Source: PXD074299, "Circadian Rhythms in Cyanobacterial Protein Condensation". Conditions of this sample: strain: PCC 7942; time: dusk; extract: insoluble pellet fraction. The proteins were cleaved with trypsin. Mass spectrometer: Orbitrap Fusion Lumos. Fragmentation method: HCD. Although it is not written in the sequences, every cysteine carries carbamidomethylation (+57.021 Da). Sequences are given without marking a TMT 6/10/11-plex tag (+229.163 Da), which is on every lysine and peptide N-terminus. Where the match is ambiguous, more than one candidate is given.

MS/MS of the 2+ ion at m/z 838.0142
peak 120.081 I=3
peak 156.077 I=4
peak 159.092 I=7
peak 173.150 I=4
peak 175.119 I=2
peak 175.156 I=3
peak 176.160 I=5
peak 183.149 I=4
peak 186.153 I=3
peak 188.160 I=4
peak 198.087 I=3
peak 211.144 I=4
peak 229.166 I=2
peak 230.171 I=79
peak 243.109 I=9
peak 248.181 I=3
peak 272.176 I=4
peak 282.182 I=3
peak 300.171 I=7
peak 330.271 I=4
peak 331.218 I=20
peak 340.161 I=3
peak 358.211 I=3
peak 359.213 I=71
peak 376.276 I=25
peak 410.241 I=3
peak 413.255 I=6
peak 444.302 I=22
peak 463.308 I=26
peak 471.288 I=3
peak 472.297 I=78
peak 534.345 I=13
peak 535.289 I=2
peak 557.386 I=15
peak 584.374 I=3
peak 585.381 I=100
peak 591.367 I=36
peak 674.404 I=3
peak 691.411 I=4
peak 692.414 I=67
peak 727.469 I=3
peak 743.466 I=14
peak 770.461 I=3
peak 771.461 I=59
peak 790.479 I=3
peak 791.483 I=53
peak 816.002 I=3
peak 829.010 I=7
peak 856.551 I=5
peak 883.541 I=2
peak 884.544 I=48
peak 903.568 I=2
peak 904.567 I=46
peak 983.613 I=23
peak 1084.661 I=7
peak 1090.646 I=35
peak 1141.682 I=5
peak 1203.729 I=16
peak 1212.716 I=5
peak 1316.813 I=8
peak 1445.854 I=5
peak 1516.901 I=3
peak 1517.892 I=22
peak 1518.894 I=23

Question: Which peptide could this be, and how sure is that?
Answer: ELLWLVTGASK (0.99)

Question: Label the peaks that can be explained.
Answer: immonium W = 159.092, tag ion = 230.171, int LW-CO = 272.176, int LW = 300.171, a(1) = 331.218, b(1) = 359.213, y(1) = 376.276, int LLW = 413.255, a(2) = 444.302, y(2) = 463.308, b(2) = 472.297, y(3) = 534.345, a(3) = 557.386, b(3) = 585.381, y(4) = 591.367, y(5)-H2O = 674.404, y(5) = 692.414, a(4) = 743.466, b(4) = 771.461, y(6) = 791.483, p-H2O++ = 829.010, a(5) = 856.551, b(5) = 884.544, y(7) = 904.567, b(6) = 983.613, b(7) = 1084.661, y(8) = 1090.646, b(8) = 1141.682, y(9) = 1203.729, b(9) = 1212.716, y(10) = 1316.813

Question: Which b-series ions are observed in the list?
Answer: b1, b2, b3, b4, b5, b6, b7, b8 and b9.